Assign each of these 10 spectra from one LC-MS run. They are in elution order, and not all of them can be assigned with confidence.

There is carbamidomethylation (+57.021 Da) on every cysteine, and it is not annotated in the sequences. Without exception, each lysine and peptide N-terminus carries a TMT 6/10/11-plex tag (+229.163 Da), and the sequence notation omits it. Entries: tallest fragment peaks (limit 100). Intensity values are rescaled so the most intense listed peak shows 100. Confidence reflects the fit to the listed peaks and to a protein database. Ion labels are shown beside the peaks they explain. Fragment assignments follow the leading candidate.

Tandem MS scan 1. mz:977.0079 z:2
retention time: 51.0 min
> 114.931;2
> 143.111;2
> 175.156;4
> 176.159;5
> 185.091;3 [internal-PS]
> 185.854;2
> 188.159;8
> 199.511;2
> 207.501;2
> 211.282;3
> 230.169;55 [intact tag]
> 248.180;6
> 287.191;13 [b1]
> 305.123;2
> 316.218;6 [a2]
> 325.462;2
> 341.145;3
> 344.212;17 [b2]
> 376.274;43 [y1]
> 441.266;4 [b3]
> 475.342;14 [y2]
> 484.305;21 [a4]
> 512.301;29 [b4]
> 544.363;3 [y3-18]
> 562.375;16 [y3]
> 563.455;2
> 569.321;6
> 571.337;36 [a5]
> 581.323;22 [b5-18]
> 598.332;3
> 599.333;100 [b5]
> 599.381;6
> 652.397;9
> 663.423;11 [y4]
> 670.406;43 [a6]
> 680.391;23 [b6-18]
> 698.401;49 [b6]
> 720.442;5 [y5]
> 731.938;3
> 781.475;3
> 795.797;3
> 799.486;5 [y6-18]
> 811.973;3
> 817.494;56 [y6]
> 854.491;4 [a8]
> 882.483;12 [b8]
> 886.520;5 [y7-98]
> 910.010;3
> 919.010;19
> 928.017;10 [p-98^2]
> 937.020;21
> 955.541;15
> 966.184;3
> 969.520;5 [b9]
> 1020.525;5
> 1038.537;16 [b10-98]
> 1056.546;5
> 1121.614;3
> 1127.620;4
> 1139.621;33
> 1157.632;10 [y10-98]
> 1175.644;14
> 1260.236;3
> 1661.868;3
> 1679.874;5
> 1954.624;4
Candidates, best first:
#1 GGPASVPSSS[+79.9663]PGTSVK, probability 0.99

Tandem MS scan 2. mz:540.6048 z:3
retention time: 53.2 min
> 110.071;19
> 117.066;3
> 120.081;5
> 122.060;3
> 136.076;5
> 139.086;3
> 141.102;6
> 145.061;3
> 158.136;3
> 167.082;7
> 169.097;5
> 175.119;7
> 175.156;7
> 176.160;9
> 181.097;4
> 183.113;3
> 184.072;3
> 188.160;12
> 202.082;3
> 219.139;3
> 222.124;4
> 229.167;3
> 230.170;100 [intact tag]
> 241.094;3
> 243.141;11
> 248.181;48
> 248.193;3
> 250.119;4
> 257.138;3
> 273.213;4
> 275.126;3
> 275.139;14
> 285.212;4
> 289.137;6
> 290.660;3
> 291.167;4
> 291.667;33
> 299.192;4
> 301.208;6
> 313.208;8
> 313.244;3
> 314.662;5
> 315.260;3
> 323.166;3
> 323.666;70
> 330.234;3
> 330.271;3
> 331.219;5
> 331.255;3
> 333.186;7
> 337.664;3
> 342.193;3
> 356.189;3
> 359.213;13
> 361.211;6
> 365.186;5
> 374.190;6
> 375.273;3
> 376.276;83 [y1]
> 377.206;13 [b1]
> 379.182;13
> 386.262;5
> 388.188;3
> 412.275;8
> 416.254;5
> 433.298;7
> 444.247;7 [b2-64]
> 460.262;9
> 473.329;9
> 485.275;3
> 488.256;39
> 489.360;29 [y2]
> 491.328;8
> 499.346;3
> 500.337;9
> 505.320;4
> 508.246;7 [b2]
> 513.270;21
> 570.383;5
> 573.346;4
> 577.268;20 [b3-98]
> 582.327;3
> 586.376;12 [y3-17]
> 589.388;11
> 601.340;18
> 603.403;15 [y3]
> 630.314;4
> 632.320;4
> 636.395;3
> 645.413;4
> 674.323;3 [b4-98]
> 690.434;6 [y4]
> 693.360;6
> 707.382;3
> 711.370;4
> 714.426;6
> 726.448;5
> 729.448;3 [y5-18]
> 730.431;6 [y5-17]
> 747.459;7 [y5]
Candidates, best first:
#1 M[+15.9949]MS[+79.9663]PTGSNLK, probability 0.99

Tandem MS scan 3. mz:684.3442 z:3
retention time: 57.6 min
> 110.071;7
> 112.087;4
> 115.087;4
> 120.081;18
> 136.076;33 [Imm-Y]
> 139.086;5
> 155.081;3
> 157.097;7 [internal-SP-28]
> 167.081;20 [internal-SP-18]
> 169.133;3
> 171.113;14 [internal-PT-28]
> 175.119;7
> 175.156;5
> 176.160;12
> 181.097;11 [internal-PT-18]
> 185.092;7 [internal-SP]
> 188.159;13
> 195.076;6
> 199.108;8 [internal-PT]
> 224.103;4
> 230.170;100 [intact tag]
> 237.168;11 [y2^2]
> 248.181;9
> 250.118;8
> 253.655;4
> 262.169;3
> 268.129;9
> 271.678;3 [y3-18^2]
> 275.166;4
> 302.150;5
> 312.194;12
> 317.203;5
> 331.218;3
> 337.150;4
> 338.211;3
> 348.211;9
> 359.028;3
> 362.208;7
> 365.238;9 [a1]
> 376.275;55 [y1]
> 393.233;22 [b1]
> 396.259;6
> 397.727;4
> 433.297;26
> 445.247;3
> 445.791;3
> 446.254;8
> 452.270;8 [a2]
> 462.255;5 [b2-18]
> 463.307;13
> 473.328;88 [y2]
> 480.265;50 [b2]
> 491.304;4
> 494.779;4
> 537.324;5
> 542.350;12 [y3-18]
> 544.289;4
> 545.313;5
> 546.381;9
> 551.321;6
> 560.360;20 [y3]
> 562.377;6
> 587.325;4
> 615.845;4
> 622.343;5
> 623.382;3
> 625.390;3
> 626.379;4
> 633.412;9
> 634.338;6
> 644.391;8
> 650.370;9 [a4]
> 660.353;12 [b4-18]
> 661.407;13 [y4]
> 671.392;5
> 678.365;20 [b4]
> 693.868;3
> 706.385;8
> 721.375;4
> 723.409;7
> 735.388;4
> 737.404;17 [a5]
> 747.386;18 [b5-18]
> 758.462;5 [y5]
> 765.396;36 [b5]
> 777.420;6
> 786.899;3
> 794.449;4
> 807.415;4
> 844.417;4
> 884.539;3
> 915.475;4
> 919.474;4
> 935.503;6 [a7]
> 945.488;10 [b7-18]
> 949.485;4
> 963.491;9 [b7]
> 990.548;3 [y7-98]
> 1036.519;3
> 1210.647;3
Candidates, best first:
#1 YSPTSPTYS[+79.9663]PTSPK, probability 0.98

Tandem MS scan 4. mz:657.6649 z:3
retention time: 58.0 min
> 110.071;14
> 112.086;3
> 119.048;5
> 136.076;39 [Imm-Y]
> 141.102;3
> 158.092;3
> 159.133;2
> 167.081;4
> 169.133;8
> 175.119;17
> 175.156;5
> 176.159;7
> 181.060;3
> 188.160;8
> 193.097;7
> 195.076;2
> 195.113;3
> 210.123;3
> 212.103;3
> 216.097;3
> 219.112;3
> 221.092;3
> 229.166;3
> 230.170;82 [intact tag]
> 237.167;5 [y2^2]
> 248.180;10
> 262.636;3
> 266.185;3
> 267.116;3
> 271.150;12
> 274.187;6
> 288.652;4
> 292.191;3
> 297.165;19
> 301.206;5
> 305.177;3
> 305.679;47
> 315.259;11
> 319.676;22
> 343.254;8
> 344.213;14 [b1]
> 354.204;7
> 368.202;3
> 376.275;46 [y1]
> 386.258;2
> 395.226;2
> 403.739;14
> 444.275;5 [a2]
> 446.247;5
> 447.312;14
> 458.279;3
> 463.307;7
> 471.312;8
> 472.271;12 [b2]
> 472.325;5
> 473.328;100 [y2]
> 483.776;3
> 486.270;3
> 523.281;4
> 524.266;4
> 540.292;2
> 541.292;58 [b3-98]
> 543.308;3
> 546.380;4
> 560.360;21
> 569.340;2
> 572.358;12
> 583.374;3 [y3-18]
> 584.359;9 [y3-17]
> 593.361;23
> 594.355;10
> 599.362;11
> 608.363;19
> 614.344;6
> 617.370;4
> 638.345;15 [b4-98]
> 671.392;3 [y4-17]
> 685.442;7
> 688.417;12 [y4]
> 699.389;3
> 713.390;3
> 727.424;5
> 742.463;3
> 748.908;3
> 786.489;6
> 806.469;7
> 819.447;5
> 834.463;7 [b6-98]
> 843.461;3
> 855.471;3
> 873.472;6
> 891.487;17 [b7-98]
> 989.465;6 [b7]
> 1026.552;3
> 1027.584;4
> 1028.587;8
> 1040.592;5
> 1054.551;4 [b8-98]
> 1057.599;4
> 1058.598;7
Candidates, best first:
#1 NQS[+79.9663]PPVGYMSQPK, probability 0.99

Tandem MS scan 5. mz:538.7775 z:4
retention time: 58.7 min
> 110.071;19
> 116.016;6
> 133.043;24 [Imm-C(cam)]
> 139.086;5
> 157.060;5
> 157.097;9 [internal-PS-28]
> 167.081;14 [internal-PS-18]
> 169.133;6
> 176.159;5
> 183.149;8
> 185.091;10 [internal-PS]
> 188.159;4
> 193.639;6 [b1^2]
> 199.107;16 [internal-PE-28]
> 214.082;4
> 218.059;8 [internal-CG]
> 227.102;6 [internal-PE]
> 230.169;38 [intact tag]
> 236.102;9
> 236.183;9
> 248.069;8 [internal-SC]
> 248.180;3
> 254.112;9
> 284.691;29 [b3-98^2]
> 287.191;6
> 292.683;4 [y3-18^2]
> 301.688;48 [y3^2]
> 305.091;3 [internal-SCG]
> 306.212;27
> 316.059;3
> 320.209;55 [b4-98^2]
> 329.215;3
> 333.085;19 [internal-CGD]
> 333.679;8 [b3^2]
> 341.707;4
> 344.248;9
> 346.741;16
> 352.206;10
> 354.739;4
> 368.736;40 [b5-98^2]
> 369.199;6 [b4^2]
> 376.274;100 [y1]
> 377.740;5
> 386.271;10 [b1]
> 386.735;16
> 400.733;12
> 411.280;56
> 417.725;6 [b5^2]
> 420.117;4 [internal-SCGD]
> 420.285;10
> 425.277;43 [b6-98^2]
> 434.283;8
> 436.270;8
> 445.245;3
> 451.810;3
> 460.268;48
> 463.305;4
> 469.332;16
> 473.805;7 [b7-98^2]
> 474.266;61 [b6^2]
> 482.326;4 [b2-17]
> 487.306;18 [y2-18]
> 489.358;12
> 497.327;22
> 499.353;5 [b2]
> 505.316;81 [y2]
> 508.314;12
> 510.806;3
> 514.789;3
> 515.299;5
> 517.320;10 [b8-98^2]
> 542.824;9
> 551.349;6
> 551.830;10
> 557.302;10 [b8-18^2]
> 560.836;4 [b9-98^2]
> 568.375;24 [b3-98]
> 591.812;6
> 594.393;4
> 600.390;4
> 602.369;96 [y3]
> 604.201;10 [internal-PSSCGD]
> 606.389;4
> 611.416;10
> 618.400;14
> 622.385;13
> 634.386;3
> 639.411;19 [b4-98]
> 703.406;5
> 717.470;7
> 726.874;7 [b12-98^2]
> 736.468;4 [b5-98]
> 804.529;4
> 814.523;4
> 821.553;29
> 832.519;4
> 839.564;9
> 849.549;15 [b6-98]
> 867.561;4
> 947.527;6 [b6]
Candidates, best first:
#1 RLS[+79.9663]APLPSSCGDPEK, probability 0.99

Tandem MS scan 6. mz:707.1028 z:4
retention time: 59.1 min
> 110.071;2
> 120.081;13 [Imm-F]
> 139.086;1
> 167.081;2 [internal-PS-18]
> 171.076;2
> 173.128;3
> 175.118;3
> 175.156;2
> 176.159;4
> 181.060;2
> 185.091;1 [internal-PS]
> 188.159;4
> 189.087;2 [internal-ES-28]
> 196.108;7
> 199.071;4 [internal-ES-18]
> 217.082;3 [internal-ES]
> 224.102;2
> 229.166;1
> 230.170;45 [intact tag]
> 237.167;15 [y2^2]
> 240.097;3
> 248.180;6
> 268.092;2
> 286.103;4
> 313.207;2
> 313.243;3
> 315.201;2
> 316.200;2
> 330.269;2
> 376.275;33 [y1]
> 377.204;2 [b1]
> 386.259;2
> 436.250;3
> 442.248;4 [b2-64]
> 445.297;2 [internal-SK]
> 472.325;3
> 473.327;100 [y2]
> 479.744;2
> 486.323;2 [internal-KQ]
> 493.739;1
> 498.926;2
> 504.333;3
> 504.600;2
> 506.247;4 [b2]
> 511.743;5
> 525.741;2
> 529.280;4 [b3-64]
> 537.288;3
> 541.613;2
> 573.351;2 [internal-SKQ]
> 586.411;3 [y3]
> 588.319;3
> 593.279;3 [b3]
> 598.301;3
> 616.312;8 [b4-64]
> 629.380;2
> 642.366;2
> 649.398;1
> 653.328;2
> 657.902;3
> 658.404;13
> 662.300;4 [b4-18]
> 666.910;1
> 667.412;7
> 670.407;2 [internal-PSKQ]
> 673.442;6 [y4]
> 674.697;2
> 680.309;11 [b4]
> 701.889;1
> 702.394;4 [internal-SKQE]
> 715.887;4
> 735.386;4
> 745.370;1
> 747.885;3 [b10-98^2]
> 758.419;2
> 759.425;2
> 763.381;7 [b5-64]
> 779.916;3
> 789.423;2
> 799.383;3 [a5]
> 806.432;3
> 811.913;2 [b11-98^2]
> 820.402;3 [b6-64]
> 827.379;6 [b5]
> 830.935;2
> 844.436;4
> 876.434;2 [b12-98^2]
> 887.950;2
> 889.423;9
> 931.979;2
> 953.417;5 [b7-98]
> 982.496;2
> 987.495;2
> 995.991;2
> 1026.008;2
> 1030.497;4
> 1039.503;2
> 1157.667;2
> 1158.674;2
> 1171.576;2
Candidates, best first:
#1 M[+15.9949]ESSFGS[+79.9663]PSKQESSESLPK, probability 0.95

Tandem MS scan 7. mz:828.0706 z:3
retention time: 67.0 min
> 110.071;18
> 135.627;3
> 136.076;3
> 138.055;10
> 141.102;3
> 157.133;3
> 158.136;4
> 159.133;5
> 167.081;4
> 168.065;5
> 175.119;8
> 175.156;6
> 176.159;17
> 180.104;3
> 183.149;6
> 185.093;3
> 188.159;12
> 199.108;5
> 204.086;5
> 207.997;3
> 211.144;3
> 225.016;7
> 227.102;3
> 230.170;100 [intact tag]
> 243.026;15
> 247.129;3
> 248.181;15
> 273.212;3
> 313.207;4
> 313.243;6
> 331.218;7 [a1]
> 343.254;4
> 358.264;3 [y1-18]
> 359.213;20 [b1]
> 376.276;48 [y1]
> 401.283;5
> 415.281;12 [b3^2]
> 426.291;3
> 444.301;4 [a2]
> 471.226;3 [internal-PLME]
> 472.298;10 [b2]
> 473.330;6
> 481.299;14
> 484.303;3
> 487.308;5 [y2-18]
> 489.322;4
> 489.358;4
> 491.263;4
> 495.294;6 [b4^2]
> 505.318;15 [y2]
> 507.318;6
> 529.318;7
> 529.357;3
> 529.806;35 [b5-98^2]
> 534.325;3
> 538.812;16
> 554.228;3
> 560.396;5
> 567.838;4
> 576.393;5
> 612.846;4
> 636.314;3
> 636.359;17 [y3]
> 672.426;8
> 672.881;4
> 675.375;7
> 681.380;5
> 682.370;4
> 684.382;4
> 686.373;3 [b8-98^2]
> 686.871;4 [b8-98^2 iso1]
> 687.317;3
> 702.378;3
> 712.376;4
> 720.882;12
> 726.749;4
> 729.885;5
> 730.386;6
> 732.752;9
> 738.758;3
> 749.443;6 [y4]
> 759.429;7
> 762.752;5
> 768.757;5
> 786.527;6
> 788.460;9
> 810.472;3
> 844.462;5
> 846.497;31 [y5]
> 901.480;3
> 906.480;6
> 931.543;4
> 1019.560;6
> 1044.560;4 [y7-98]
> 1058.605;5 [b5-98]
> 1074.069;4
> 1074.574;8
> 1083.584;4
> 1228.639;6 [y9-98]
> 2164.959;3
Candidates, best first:
#1 EIKCS[+79.9663]PSES[+79.9663]PLMEK, probability 0.90

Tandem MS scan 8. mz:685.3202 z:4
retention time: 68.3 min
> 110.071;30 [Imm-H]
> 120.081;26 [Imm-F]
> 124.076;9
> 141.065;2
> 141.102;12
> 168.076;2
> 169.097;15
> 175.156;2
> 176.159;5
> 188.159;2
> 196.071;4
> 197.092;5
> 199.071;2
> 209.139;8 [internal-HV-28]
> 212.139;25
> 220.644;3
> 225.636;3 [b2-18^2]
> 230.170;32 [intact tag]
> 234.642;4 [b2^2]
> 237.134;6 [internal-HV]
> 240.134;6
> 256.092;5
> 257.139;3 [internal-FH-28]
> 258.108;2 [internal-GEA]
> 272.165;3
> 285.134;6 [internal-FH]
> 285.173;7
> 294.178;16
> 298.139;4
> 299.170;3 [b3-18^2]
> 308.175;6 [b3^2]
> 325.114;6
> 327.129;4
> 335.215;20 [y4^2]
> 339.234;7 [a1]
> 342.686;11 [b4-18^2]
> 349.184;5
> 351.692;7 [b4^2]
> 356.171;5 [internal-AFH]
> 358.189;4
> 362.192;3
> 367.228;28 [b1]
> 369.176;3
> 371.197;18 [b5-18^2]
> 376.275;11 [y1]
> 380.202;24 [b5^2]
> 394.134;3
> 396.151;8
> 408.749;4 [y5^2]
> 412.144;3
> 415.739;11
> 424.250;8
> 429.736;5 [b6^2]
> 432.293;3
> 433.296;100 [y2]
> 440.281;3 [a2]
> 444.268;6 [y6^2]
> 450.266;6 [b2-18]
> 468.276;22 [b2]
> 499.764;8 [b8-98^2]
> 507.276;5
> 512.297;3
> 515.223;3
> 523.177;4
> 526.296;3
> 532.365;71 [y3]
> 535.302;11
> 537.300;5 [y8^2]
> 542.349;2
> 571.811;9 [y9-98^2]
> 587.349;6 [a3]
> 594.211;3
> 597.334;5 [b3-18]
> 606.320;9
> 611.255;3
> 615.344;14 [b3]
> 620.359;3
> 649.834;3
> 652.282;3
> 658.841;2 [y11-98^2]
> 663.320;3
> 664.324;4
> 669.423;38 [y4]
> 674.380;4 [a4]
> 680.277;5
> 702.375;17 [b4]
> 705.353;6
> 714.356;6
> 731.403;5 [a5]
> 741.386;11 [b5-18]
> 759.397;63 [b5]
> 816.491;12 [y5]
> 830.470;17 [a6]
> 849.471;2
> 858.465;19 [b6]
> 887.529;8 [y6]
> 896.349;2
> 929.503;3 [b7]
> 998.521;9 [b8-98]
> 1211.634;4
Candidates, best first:
#1 HTFSGVAS[+79.9663]VESSS[+79.9663]GEAFHVGK, probability 0.75
#2 HTFSGVAS[+79.9663]VESS[+79.9663]SGEAFHVGK, probability 0.10
#3 HTFSGVAS[+79.9663]VES[+79.9663]SSGEAFHVGK, probability 0.10

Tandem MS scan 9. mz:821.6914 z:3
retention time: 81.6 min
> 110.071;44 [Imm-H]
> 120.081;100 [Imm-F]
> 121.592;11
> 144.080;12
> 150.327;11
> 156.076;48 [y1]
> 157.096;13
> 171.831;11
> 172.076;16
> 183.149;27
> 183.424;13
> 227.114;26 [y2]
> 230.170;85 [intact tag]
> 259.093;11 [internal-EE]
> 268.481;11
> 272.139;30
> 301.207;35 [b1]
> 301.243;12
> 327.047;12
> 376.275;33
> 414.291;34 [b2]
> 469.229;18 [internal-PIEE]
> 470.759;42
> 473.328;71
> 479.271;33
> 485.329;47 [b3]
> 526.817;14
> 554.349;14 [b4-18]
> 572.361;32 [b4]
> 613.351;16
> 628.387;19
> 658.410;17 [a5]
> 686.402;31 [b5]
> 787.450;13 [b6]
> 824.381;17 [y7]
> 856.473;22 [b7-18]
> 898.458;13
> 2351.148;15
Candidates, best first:
#1 ALASNTSFFSGCS[+79.9663]PIEEEAH, probability 0.55
#2 ALASNTS[+79.9663]FFSGCSPIEEEAH, probability 0.20
#3 ALASNTSFFS[+79.9663]GCSPIEEEAH, probability 0.15

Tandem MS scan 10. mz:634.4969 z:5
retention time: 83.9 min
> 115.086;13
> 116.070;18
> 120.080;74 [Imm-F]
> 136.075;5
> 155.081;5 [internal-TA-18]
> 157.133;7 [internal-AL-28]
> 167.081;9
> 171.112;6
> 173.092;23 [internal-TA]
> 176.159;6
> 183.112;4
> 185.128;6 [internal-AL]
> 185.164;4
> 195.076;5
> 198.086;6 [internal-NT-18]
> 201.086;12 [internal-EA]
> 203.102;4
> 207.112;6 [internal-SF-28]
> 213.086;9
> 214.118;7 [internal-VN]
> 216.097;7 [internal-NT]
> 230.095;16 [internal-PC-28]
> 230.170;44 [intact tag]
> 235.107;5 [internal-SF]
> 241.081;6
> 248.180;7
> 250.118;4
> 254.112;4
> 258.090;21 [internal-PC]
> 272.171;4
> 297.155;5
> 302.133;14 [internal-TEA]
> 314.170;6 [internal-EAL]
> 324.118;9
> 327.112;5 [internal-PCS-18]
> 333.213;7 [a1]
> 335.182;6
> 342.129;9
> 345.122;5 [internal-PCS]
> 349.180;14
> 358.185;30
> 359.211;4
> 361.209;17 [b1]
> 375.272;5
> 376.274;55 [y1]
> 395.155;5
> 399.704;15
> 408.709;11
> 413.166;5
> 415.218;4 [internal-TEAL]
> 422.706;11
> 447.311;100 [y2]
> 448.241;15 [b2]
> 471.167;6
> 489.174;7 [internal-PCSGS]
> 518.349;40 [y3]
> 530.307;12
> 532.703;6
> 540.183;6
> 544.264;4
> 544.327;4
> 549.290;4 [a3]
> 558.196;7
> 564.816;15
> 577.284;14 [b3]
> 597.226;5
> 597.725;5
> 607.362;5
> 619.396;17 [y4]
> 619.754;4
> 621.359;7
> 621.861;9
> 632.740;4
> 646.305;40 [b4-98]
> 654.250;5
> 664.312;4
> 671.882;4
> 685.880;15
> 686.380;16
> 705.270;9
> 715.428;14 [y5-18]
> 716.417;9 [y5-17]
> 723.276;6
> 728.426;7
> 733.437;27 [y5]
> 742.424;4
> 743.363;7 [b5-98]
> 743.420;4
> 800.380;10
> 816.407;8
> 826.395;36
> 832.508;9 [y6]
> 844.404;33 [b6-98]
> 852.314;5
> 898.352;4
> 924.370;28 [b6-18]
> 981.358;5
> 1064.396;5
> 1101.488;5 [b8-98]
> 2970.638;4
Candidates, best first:
#1 MSES[+79.9663]PTPCSGSSFEETEALVNTAAK, probability 0.85
#2 MSESPT[+79.9663]PCSGSSFEETEALVNTAAK, probability 0.10

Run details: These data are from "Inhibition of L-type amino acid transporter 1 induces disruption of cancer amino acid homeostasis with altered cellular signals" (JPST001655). The sample derives from Homo sapiens. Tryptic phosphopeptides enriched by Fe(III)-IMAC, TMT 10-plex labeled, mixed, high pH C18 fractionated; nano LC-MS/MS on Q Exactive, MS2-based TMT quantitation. Recorded for this sample: material: biliary tract cancer cells; strain: KKU-100; time: 30 min; extract: Fe(III)-IMAC phosphopeptide enrichment. The digest was prepared with trypsin. MS used: Q Exactive.